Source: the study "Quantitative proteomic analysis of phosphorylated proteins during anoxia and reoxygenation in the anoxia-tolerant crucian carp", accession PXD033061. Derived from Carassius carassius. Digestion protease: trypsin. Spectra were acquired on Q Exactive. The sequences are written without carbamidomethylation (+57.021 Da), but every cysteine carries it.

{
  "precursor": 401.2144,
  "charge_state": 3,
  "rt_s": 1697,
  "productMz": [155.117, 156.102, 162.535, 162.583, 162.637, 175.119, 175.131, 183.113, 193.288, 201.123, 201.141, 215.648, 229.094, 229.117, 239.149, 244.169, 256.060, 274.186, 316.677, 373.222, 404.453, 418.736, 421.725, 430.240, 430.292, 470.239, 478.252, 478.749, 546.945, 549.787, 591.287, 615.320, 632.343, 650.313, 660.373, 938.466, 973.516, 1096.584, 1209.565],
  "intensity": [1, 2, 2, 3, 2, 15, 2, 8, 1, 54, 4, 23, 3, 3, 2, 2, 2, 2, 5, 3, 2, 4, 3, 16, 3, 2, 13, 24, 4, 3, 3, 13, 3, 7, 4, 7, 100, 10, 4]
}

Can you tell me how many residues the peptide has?
Residue count: 10.

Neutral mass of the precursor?
Mass (neutral) 1200.621 Da, computed as (m/z − 1.00728) × 3.

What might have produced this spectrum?
DLNNISDVRR
How sure: very high

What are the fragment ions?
[(175.119, "y1"), (201.123, "a2"), (215.648, "y3^2"), (229.094, "NN internal"), (229.117, "b2"), (316.677, "y5^2"), (373.222, "y6^2"), (421.725, "y7-NH3^2"), (430.240, "y7^2"), (430.292, "y3"), (478.252, "y8-H2O^2"), (478.749, "y8-NH3^2"), (615.320, "y5-NH3"), (632.343, "y5"), (973.516, "y8")]

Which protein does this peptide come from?
inorganic diphosphatase (LOC113112545, A0A6P6QNV5, Carassius auratus), residues 169 to 178.

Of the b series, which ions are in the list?
b2.

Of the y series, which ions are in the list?
y1, y3, y5, y6, y7 and y8.

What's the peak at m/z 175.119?
m/z 175.119 is assigned as y1, that is, the last residue (R), charge 1+.